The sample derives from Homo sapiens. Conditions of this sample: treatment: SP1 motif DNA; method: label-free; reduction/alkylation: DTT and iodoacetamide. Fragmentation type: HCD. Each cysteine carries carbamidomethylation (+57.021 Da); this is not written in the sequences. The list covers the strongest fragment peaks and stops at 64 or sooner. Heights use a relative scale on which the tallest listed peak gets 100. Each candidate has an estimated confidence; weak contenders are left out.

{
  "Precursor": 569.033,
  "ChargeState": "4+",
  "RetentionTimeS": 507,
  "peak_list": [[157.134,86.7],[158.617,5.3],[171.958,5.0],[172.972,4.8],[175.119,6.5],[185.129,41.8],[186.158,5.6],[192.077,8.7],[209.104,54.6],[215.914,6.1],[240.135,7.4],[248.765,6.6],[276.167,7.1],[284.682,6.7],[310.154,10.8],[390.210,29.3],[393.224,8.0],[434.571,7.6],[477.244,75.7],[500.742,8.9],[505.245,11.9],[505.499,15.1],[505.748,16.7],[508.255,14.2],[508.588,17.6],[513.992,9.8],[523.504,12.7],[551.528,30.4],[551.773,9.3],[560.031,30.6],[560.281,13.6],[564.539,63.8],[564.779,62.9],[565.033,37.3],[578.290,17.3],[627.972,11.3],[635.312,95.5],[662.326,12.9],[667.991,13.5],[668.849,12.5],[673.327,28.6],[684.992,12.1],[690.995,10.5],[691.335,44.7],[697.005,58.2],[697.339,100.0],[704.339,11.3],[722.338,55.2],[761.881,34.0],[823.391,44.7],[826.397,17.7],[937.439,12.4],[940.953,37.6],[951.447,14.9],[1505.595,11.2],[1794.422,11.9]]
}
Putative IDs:
1. ALAHTQEGEEKKQTSGTSNTR, probability 99%
Share of listed intensity explained: 79%
Backbone bonds with an ion: 15 of 20
Organism: Homo sapiens
Fragment ions: 697.339 (y19^3 M+1), 635.312 (y6), 157.134 (a2), 477.244 (y4), 564.539 (parent-18^4), 564.779 (parent-17^4), 697.005 (y19^3), 722.338 (y7), 209.104 (int AH), 823.391 (y8), 185.129 (b2), 940.953 (y17^2), 565.033 (parent-17^4 M+1), 761.881 (y14^2), 390.210 (y3), 673.327 (y18^3), 826.397 (y15^2), 508.588 (y14^3 M+1), 578.290 (y5), 505.748 (y18^4 M+2), 505.499 (y18^4 M+1), 951.447 (y9), 508.255 (y14^3), 560.281 (y5-18), 668.849 (y12^2), 937.439 (b9), 505.245 (y18^4), 704.339 (y7-18), 310.154 (int AHT), 393.224 (b4), 276.167 (y2), 175.119 (y1)